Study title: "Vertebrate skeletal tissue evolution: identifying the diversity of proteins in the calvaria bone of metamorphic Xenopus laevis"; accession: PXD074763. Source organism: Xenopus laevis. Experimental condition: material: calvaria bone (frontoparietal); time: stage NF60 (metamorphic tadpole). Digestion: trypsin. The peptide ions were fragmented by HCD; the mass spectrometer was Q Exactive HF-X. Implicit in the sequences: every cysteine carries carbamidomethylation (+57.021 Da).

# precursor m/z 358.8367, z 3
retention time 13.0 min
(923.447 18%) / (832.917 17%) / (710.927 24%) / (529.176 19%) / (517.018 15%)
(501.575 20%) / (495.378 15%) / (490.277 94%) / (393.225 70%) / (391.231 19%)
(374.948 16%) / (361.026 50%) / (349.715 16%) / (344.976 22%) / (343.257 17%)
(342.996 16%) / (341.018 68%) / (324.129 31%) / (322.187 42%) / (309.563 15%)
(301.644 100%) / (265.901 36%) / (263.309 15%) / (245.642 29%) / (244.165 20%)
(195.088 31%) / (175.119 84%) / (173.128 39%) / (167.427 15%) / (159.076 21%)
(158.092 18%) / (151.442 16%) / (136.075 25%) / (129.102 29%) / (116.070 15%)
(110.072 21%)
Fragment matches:
- 110.07: immonium H
- 158.09: y1-NH3
- 175.12: y1
- 195.09: b2
- 245.64: y4^2
- 322.19: y2
- 324.13: b3
- 393.23: y3
- 490.28: y4
Candidate: GHESSSPAFR (99%)
PTMs: none
Precursor error: -0.7 ppm
Backbone bonds with an ion: 6 of 9
Measured neutral mass: 1073.488 Da